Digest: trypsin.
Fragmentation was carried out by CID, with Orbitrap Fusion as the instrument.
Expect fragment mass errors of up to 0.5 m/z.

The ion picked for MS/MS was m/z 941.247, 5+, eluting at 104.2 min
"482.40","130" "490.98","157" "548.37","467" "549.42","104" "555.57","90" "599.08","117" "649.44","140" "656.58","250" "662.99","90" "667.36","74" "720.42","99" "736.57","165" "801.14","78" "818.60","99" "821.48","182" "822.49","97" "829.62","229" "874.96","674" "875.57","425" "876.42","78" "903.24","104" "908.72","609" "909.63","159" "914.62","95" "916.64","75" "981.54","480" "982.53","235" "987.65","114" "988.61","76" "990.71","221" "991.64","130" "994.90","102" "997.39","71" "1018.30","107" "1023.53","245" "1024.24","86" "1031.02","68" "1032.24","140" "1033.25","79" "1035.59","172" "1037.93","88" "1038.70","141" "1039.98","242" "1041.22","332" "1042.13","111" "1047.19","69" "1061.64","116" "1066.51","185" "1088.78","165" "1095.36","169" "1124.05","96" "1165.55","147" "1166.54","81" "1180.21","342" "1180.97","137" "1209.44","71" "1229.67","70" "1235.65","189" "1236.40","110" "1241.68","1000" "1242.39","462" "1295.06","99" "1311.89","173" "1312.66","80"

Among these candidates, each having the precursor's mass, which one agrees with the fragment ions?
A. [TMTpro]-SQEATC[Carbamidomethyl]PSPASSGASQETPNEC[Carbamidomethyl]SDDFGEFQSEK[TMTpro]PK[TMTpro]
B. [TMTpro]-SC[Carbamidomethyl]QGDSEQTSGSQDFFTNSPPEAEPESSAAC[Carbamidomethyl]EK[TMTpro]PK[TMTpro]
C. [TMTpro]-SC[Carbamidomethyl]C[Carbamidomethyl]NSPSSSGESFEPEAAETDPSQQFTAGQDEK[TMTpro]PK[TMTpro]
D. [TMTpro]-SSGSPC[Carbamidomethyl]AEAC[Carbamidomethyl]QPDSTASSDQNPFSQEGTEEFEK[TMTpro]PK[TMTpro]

Result: A, [TMTpro]-SQEATC[Carbamidomethyl]PSPASSGASQETPNEC[Carbamidomethyl]SDDFGEFQSEK[TMTpro]PK[TMTpro]. Number of matched b and y ions: 25 for A, 3 for B, 3 for C and 8 for D.

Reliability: 0.99
Assignments: 490.98 [y3(2+)], 548.37 [y2], 549.42 [y2 iso1], 555.57 [y4(2+)], 599.08 [y5(2+)], 649.44 [b3], 662.99 [y6(2+)], 667.36 [b10(2+)], 720.42 [b4], 736.57 [y7(2+)], 801.14 [y8(2+)], 821.48 [b5], 822.49 [b5 iso1], 829.62 [y9(2+)], 874.96 [y17(3+)], 903.24 [y10(2+)], 908.72 [y18(3+)], 981.54 [b6], 982.53 [b6 iso1], 990.71 [b17(2+)], 1018.30 [y12(2+)], 1023.53 [y21(3+)], 1032.24 [b18-18(2+)], 1041.22 [b18(2+)], 1047.19 [y22(3+)], 1061.64 [y13(2+) or b7-17], 1124.05 [y25(3+)], 1165.55 [b8], 1166.54 [b8 iso1], 1180.21 [y27(3+)], 1241.68 [y29(3+)], 1311.89 [y17(2+)]